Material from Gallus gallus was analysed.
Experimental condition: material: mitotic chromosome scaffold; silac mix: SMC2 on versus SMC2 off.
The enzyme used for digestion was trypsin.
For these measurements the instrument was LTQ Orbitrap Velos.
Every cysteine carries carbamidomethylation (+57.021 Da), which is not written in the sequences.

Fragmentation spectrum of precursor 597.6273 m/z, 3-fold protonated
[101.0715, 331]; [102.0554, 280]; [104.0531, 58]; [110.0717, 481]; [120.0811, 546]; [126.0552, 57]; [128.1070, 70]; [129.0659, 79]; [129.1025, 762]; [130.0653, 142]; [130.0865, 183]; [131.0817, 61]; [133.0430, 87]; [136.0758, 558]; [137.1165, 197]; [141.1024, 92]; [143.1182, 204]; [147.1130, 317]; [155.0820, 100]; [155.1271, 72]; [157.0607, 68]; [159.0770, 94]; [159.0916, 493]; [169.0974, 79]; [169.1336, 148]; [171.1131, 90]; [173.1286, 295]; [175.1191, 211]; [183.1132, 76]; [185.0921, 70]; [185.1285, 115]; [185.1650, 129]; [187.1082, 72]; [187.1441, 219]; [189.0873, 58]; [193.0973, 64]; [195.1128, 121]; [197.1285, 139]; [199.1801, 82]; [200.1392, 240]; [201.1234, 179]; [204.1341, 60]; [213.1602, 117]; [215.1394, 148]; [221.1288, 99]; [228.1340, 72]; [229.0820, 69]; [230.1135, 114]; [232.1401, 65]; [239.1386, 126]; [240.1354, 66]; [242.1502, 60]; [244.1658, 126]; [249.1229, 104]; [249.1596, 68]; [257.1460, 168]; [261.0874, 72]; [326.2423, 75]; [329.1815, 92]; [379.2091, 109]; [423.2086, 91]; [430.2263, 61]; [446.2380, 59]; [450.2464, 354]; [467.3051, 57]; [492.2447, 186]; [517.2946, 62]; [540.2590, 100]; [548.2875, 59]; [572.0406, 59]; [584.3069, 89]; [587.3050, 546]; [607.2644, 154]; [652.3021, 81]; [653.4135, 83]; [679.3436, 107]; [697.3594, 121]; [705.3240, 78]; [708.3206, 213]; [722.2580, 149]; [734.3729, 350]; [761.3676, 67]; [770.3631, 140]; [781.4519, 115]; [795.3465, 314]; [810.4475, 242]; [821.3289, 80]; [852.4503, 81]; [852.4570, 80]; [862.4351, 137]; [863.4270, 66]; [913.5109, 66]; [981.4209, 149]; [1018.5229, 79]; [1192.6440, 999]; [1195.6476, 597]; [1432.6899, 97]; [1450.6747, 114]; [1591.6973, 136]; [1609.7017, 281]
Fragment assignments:
- y1, 185.1285
- y3, 329.1815
- y4, 492.2447
- y5, 607.2644
- y6, 708.3206
- y7, 795.3465
- y8, 981.4209
- b7, 697.3594
- b8, 810.4475
- b7-H2O, 679.3436
- Imm-Y, 136.0758
- Imm-W, 159.0916
Call: K[+8.0142]TSPSSTLWSTDYGSR[+10.0083] (95%)
Modifications: a heavy SILAC label on K1 and a heavy SILAC label on R16
Share of listed intensity explained: 17%
Bonds covered: 8 of 15
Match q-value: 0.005
Organism: Gallus gallus
Precursor neutral mass: 1789.860 Da
Order not fixed by the main ion series: K1-T7, G14-S15